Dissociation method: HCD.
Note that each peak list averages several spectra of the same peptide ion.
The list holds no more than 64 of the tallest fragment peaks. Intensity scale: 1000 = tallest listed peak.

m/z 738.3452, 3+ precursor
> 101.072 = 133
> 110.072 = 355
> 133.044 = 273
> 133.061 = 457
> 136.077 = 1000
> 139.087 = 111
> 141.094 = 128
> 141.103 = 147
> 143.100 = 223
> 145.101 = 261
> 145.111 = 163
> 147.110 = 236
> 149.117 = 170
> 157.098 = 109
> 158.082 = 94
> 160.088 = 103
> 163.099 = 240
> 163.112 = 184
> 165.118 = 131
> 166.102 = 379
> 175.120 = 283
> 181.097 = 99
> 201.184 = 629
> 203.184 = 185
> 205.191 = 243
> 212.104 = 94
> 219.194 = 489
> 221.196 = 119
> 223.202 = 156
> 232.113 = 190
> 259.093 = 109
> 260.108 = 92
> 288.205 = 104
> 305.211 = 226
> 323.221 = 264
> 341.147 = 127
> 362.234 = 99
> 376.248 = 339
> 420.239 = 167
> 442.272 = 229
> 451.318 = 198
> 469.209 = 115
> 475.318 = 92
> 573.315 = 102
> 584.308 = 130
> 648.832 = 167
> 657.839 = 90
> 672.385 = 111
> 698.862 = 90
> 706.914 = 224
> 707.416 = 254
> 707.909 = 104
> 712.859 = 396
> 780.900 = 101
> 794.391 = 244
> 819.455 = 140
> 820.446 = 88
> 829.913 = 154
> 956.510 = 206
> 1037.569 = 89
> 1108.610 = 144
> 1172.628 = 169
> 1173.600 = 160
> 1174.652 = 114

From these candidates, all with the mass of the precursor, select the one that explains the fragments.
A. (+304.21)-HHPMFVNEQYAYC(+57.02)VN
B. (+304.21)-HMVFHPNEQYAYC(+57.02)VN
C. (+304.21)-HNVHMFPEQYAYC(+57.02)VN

B, peptide (+304.21)-HMVFHPNEQYAYC(+57.02)VN. Matches among the b and y ions: 7 for A, 11 for B and 7 for C.

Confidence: 0.99
Matched peaks: 136.077 = immonium Y, 133.061 = y(1), 712.859 = b(9)++, 110.072 = immonium H, 133.044 = immonium C(cam), 794.391 = b(10)++, 442.272 = b(1), 305.211 = whole tag, 956.510 = b(5), 648.832 = b(8)++, 829.913 = b(11)++, 819.455 = b(4), 101.072 = immonium Q, 584.308 = b(7)++, 341.147 = internal PNE, 469.209 = internal PNEQ, 672.385 = b(3), 573.315 = b(2), 820.446 = b(4) iso1